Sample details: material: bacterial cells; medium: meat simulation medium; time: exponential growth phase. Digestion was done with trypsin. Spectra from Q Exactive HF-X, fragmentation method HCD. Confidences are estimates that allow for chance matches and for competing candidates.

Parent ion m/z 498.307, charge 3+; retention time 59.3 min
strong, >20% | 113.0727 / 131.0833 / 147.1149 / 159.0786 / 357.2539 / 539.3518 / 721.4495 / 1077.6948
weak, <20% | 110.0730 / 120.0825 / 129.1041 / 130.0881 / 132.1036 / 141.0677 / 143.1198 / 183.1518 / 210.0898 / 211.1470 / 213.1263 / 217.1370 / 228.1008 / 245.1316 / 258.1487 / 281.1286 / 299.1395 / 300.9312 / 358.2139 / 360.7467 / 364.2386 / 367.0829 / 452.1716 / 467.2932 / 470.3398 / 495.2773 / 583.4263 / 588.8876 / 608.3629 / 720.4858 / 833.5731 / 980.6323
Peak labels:
y1	147.1149
y3	357.2539
y4	470.3398
y5	583.4263
y6	720.4858
y6++	360.7467
y7	833.5731
y9	1077.6948
y9++	539.3518
y10++	588.8876
b2	159.0786
y1-H2O	129.1041
y1-NH3	130.0881
b2-H2O	141.0677
b3-H2O	228.1008
b4-H2O	299.1395
a2	131.0833
internal-IP-CO	183.1518
internal-IP	211.1470
internal-PF-CO	217.1370
internal-PF	245.1316
internal-SAV	258.1487
internal-LHL	364.2386
internal-PFLH	495.2773
internal-PFLHL	608.3629
internal-PFLHLI	721.4495
imm(H)	110.0730
imm(F)	120.0825
Possible peptides:
1. GTSAVPFLHLIPIK	99%
Formula: C72H117N17O17
Calculated mass: 1491.8813 Da
Intensity explained: 83%
Precursor neutral mass: 1491.899 Da
Order not fixed by the main ion series: G1-T2, S3-A4, P6-F7, P12-I13